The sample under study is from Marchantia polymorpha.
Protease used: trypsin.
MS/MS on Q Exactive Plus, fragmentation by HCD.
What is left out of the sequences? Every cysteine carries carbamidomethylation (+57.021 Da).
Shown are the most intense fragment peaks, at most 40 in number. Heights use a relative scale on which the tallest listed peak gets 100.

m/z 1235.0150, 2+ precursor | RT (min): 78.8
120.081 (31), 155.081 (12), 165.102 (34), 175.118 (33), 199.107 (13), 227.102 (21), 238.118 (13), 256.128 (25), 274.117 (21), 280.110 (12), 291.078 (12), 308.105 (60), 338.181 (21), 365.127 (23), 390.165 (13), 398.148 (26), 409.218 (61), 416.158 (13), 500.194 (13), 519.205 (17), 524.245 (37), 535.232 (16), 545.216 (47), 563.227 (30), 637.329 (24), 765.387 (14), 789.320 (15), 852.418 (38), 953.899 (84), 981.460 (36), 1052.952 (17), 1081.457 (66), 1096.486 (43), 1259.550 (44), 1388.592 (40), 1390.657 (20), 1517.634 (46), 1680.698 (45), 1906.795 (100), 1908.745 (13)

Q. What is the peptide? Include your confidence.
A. FCGPTPEYEEYDESQLDAYR, 99%

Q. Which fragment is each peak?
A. 120.081 [Imm-F]; 155.081 [internal GP]; 175.118 [y(1)]; 199.107 [internal PT]; 227.102 [internal PE]; 238.118 [internal GPT-H2O]; 256.128 [internal GPT]; 280.110 [a(2)]; 308.105 [b(2)]; 338.181 [y(2)]; 365.127 [b(3)]; 390.165 [internal PEY]; 409.218 [y(3)]; 416.158 [internal CGPT]; 519.205 [internal PEYE]; 524.245 [y(4)]; 535.232 [a(5)]; 545.216 [b(5)-H2O]; 563.227 [b(5)]; 637.329 [y(5)]; 765.387 [y(6)]; 789.320 [b(7)]; 852.418 [y(7)]; 953.899 [y(15) 2+]; 981.460 [y(8)]; 1052.952 [y(17) 2+]; 1081.457 [y(18) 2+]; 1096.486 [y(9)]; 1259.550 [y(10)]; 1388.592 [y(11)]; 1517.634 [y(12)]; 1680.698 [y(13)]; 1906.795 [y(15)]

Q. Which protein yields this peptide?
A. Uncharacterized protein (Mp_3g13500, A0AAF6B0F5), residues 117 to 136; it is shared, with other genes numbering 1.

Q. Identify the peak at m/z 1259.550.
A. You are looking at y(10) at m/z 1259.550, which corresponds to the last 10 residues (YDESQLDAYR), charge 1+.

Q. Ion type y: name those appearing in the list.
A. y1, y2, y3, y4, y5, y6, y7, y8, y9, y10, y11, y12, y13, y15, y17 and y18.

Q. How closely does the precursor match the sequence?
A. The theoretical value, m/z 1235.0130, yields a relative error of +1.6 ppm.